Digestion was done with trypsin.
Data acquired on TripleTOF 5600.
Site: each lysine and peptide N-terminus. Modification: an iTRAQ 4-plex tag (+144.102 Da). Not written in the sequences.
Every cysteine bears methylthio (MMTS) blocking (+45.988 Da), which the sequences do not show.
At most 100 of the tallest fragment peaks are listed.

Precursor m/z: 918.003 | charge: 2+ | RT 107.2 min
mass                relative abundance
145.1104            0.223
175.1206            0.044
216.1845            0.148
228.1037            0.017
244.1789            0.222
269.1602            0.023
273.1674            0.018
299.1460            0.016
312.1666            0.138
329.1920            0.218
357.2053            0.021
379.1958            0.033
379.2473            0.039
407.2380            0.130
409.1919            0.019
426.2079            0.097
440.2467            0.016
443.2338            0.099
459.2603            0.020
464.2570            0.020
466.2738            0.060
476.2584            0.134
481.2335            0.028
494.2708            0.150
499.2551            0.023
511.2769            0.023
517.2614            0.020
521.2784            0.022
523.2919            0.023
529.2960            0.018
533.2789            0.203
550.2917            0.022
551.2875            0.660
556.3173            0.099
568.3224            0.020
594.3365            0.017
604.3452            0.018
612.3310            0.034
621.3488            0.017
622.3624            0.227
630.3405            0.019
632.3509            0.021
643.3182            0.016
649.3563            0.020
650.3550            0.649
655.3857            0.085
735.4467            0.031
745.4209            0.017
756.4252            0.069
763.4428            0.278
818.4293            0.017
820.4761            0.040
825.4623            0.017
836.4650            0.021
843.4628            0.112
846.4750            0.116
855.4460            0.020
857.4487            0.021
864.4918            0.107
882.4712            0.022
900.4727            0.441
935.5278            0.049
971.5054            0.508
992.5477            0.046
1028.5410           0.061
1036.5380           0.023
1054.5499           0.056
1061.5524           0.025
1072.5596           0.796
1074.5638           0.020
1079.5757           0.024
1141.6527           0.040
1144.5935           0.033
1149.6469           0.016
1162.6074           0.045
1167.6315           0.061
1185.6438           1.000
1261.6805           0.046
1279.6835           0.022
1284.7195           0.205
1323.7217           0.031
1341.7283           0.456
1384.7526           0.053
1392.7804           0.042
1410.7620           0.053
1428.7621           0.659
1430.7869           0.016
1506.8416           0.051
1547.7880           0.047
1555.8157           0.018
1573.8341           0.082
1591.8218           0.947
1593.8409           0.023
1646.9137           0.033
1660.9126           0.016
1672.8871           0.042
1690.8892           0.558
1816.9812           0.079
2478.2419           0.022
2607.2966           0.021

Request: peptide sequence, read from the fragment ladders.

The 2+ precursor ion, m/z 918.003, has neutral mass 1833.991 Da.

Starting from water plus a proton (19.018), the y series reads from the C-terminus:
y1 175.1206: +156.1028 = R
y3 329.1920: +154.0714 = a gap (could be G + P, in either order)
y4 443.2338: +114.0418 = N
y5 556.3173: +113.0835 = L/I
y6 655.3857: +99.0684 = V
y7 756.4252: +101.0395 = T
y8 843.4628: +87.0376 = S
y9 900.4727: +57.0099 = G
y10 971.5054: +71.0327 = A
y11 1072.5596: +101.0542 = T
y12 1185.6438: +113.0842 = L/I
y13 1284.7195: +99.0757 = V
y14 1341.7283: +57.0088 = G
y15 1428.7621: +87.0338 = S
y16 1591.8218: +163.0597 = Y
Subtract the last y ion from the whole peptide (MH+): 243.18 = V with the terminal +144.10

b series, read from the N-terminus, starting from a proton (1.007):
b1 244.1789: +243.1716 = V with the terminal +144.10
b2 407.2380: +163.0591 = Y
b3 494.2708: +87.0328 = S
b4 551.2875: +57.0167 = G
b5 650.3550: +99.0675 = V
b6 763.4428: +113.0878 = L/I
b7 864.4918: +101.0490 = T
b8 935.5278: +71.0360 = A
b9 992.5477: +57.0199 = G
b10 1079.5757: +87.0280 = S
b12 1279.6835: +200.1078 = a gap (could be L/I + S, or T + V, in either order)
b13 1392.7804: +113.0969 = L/I
b14 1506.8416: +114.0612 = N
b16 1660.9126: +154.0710 = a gap (could be G + P, in either order)
From the end of the b ladder to the whole peptide (MH+, less water): 156.08 = R

Combined: VYSGVLTAGSTVLN[154.0710 Da]R. These steps give only the mass of each gap. L stands for leucine or isoleucine, which have the same mass.

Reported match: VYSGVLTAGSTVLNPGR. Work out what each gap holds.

The gap of 154.0710 is PG, calculated 154.074.
The peptide's calculated mass is 1834.007 Da.

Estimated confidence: 99%
What each peak is:
y1 175.12
a1 216.18
b1 244.18
y3-NH3 312.17
y3 329.19
a2 379.25
b2 407.24
y4-NH3 426.21
y4 443.23
a3 466.27
b3-H2O 476.26
b3 494.27
b4-H2O 533.28
b4 551.29
y5 556.32
a5 622.36
b5-H2O 632.35
b5 650.36
y6 655.39
a6 735.45
b6-H2O 745.42
y7 756.43
b6 763.44
y8-H2O 825.46
y8 843.46
b7-H2O 846.48
b7 864.49
y9-H2O 882.47
y9 900.47
b8 935.53
y10 971.51
b9 992.55
y11-H2O 1054.55
b10-H2O 1061.55
y11 1072.56
b10 1079.58
b11-H2O 1162.61
y12-H2O 1167.63
y12 1185.64
b12-H2O 1261.68
b12 1279.68
y13 1284.72
y14-H2O 1323.72
y14 1341.73
b13 1392.78
y15-H2O 1410.76
y15 1428.76
b14 1506.84
y16-H2O 1573.83
y16 1591.82
b16 1660.91